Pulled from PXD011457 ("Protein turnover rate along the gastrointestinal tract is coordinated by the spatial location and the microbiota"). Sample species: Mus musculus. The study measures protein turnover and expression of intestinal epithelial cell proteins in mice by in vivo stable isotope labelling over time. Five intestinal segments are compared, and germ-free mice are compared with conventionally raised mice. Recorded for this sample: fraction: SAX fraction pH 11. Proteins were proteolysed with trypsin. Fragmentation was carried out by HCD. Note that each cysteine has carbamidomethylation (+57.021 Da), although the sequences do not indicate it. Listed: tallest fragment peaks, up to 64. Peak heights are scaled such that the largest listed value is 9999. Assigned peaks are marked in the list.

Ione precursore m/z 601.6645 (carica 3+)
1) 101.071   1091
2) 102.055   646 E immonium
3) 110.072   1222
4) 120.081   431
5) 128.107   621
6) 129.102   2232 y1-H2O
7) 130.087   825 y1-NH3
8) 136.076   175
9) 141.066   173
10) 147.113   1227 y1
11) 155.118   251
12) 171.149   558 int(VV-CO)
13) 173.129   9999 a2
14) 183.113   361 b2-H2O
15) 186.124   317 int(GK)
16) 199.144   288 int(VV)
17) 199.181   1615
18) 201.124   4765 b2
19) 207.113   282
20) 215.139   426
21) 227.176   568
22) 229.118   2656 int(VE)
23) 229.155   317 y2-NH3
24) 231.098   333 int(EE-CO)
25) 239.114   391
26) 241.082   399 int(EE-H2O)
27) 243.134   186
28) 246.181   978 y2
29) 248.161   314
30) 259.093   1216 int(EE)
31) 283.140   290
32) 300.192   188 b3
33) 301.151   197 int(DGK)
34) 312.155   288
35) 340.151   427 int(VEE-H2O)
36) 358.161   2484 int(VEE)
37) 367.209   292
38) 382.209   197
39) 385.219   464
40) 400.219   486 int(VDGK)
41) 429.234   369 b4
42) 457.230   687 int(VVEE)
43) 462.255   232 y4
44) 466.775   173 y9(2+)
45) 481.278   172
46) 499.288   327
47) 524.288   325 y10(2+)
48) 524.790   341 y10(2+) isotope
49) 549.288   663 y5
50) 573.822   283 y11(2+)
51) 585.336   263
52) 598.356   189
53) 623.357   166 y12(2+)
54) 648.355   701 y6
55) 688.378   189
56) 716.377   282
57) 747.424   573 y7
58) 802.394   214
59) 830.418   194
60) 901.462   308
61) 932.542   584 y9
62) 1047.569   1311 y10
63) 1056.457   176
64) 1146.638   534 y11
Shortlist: {"TVVEEVVDGKVVSSEVK": "99%"}
Calculated mass: 1801.9673 Da; Precursor mass error: +2.4 ppm; Cleavages seen: 13 of 16; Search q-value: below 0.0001; Protein's organism: Mus musculus; Measured neutral mass: 1801.972 Da; Residues whose order the peaks leave open: T1-V2, G9-K10, S14-E15